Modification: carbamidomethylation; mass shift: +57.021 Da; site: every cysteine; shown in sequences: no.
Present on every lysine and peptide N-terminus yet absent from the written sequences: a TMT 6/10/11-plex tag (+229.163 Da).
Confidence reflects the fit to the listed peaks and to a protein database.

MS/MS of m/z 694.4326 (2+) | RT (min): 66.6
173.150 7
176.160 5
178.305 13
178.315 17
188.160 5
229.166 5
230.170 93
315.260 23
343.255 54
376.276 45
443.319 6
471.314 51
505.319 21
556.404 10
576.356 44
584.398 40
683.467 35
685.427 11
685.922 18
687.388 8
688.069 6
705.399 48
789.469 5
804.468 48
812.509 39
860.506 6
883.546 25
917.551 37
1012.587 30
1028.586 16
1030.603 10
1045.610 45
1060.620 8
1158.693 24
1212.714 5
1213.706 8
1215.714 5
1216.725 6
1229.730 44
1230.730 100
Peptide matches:
* LQLVEAEK [0.99]
PTMs: only the fixed ones | Elemental formula: C57[13C]8H112N12[15N]2O18 | Monoisotopic mass: 1386.8488 Da | Error: +1.3 ppm | Matched intensity: 73% | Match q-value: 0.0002 | Neutral mass: 1386.851 Da | Order taken from the database: none
Fragment matches:
173.150 7 unknown
176.160 5 unknown
178.305 13 unknown
178.315 17 unknown
188.160 5 unknown
229.166 5 unknown
230.170 93 whole tag
315.260 23 a1
343.255 54 b1
376.276 45 y1
443.319 6 a2
471.314 51 b2
505.319 21 y2
556.404 10 a3
576.356 44 y3
584.398 40 b3
683.467 35 b4
685.427 11 parent-H2O++
685.922 18 parent-NH3++
687.388 8 y4-H2O
688.069 6 unknown
705.399 48 y4
789.469 5 unknown
804.468 48 y5
812.509 39 b5
860.506 6 unknown
883.546 25 b6
917.551 37 y6
1012.587 30 b7
1028.586 16 y7-NH3
1030.603 10 unknown
1045.610 45 y7
1060.620 8 unknown
1158.693 24 unknown
1212.714 5 unknown
1213.706 8 unknown
1215.714 5 unknown
1216.725 6 unknown
1229.730 44 unknown
1230.730 100 unknown

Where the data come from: Organism of origin: Arabidopsis thaliana. The sample: strain: Col-4; material: seedlings; genotype: wild type; medium: half-strength Murashige and Skoog, 1% sucrose, agar; fraction: 5. Peptides were generated by digestion with trypsin. MS2 spectra: HCD, acquired on Orbitrap Fusion Lumos.